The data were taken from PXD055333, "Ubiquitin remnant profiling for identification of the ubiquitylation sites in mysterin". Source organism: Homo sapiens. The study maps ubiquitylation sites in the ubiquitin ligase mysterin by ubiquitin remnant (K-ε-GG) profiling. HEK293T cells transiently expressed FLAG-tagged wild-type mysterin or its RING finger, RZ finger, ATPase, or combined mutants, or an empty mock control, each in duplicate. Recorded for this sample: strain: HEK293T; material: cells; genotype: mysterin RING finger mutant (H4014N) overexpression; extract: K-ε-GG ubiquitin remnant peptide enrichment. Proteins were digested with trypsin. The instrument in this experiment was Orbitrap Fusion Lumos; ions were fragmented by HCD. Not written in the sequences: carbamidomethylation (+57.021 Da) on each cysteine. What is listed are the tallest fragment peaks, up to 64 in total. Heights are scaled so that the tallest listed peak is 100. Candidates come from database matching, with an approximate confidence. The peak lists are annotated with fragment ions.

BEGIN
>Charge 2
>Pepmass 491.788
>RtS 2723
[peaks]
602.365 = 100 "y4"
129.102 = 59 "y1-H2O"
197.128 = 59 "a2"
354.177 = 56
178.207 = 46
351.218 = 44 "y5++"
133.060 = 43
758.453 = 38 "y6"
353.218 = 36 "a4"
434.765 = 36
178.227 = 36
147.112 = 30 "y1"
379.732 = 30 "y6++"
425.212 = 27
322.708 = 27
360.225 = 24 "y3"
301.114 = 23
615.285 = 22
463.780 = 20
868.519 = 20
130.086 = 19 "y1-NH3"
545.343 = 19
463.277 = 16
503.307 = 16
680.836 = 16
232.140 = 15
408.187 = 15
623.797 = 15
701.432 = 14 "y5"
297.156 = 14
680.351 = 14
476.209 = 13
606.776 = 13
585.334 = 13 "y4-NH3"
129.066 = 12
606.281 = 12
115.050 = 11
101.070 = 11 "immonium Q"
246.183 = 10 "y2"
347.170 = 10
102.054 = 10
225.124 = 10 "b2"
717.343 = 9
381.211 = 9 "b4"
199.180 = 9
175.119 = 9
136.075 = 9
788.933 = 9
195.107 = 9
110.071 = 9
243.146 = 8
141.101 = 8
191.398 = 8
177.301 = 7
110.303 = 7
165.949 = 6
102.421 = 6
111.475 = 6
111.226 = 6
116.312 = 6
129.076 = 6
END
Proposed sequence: [-17.0265]-QIGVK[+114.0429]NVK
ID confidence: 0.99
PTMs: cyclisation to pyroglutamate on the N-terminus and a diglycine remnant of ubiquitin on K5 | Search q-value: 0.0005 | Protein: Outer mitochondrial transmembrane helix translocase (ATAD1, Q8NBU5) | Residues: 61-68 | Organism: Homo sapiens | Precursor neutral mass: 981.561 Da | Stretches of unproven order: Q1-I2